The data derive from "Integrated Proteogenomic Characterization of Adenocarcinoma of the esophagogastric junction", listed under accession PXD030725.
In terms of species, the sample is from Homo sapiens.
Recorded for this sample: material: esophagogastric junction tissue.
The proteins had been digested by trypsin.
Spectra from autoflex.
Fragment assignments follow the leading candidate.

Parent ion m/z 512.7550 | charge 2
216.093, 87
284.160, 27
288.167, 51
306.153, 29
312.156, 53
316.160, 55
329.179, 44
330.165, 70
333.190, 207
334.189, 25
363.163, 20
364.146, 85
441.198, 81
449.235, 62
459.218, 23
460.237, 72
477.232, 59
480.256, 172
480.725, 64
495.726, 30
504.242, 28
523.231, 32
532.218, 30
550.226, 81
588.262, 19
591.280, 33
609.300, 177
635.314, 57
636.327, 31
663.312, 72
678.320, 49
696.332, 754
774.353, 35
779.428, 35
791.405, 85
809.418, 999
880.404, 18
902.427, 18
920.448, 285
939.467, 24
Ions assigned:
ion	m/z
b2	216.093
b3-NH3	312.156
y2-NH3	316.160
b3	329.179
int LSE	330.165
y2	333.190
int SEF	364.146
y7-H2O 2+	460.237
int LSEF	477.232
y3	480.256
p-NH3 2+	504.242
int SEFW	550.226
y4	609.300
y5-H2O	678.320
y5	696.332
y6-H2O	791.405
y6	809.418
y7-NH3	920.448
Ranking:
1. SQLSEFWK (99%)
Modifications: none; Chemical formula: C48H69N11O14; Mass error: -6.9 ppm; Cleavages seen: 5 of 7; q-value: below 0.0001; Protein match: Cathepsin E (CTSE, P14091); Residues: 40-47; Protein's organism: Homo sapiens; Precursor neutral mass: 1023.495 Da; Residues the ladder does not order: S1-Q2, W7-K8